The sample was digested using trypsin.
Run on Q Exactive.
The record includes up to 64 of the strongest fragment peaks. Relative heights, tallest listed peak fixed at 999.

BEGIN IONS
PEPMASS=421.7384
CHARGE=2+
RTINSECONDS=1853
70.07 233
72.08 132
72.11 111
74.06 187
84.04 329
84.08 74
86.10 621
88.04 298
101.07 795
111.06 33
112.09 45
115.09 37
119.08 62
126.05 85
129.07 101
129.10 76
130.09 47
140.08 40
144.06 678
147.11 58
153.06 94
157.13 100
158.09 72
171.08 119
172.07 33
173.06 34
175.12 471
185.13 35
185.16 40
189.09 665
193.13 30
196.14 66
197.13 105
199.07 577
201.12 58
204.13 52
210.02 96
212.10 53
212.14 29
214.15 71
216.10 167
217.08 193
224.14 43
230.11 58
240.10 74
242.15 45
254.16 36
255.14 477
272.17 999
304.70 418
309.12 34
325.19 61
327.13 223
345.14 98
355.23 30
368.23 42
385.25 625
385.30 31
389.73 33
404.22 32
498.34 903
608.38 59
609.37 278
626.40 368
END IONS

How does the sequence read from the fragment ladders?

For precursor m/z 421.7384 and charge 2+: neutral mass 841.462 Da.

y-ion series, C-terminus onward, starting at 19.018 (water plus a proton):
y1 175.12: +156.10 = R
y2 272.17: +97.05 = P
y3 385.25: +113.08 = L/I
y4 498.34: +113.09 = L/I
y5 626.40: +128.06 = Q
Interval from the last y ion to the full peptide (MH+): 216.07 = a gap that may be D + T, or E + S (this step gives no order)

b series, read from the N-terminus, starting from a proton (1.007):
b2 217.08: +216.07 = a gap that may be D + T, or E + S (this step gives no order)
b3 345.14: +128.06 = Q

Putting the steps together: <216.07>QLLPR. This is not a full sequence. I and L are not distinguished.

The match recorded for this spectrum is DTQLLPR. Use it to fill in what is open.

216.07: DT, 216.075 by calculation
Total: 841.466 Da calculated, 841.462 Da from the precursor.

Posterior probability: 0.99
Assignments: {"70.07": "imm P", "74.06": "imm T", "84.04": "imm Q-NH3", "86.10": "imm L/I", "88.04": "a1", "101.07": "imm Q", "112.09": "imm R-NH3", "158.09": "y1-NH3", "175.12": "y1", "189.09": "a2", "199.07": "b2-H2O", "212.10": "int TQ-H2O", "214.15": "int QL-CO", "217.08": "b2", "230.11": "int TQ", "242.15": "int QL", "254.16": "y2-H2O", "255.14": "y2-NH3", "272.17": "y2", "327.13": "b3-H2O", "345.14": "b3", "355.23": "int QLL", "368.23": "y3-NH3", "385.25": "y3", "498.34": "y4", "609.37": "y5-NH3", "626.40": "y5"}